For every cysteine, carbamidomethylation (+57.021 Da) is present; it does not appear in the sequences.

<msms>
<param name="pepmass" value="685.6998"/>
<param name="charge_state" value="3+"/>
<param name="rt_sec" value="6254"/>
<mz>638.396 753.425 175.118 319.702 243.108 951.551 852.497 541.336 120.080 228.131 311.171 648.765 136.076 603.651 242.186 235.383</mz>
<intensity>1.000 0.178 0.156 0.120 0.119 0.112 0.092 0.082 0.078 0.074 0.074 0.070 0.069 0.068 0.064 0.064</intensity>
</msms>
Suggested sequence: GNALQYETVQVVDPGPVLR
Certainty: strong, 90%
Error: -1.0 ppm
Explained intensity: 83%
Cleavages seen: 7 of 18
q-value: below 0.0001
Protein match: Plexin-A4 (PLXNA4, Q9HCM2)
Protein's organism: Homo sapiens
Stretches of unproven order: G1-A3, L4-Q10, G15-L18
Ions assigned: {"136.076": "imm(Y)", "175.118": "y(1)", "228.131": "internal VQ", "243.108": "b(3)", "319.702": "y(6)++", "541.336": "y(5)", "638.396": "y(6)", "753.425": "y(7)", "852.497": "y(8)", "951.551": "y(9)"}

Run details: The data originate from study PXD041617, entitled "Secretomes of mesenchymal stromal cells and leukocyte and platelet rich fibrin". The sample analysed here came from Homo sapiens. Sample conditions: material: L-PRF conditioned medium; extract: conditioned medium, 3 kDa ultrafiltration. Proteolytic enzyme: trypsin. Measured on LTQ Orbitrap Elite (HCD).